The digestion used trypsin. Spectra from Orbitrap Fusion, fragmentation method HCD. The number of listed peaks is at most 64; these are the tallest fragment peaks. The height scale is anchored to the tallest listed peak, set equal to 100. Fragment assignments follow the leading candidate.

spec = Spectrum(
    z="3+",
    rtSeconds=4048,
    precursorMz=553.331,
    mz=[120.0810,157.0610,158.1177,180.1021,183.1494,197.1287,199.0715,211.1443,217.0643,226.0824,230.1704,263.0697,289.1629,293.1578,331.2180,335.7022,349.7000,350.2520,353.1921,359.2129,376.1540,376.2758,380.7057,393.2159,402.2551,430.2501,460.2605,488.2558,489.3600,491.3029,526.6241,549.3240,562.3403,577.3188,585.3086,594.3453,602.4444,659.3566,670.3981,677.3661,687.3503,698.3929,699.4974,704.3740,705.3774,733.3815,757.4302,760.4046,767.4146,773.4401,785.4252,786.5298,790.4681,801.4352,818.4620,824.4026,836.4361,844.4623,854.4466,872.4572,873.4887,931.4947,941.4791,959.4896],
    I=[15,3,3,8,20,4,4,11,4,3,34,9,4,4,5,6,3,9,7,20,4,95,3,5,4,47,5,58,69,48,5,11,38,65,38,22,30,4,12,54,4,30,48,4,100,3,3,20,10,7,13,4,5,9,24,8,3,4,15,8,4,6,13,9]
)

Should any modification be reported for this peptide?
Yes. Present: a TMT 6/10/11-plex tag on the N-terminus and a TMT 6/10/11-plex tag on K11.

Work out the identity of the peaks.
y1 at 376.2758, y2 at 489.3600, y3 at 602.4444, y4 at 699.4974, y4^2 at 350.2520, y5 at 786.5298, b1 at 359.2129, b2 at 488.2558, b3 at 585.3086, b4 at 698.3929, b5 at 785.4252, b6 at 872.4572, b7 at 959.4896, b5-H2O at 767.4146, b6-H2O at 854.4466, b7-H2O at 941.4791, a1 at 331.2180, a2 at 460.2605, a4 at 670.3981, a5 at 757.4302, a6 at 844.4623, a7 at 931.4947, PI-CO internal at 183.1494, PI internal at 211.1443, whole tag at 230.1704

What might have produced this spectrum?
(+229.16)-EEPISSSPLLK(+229.16), 0.99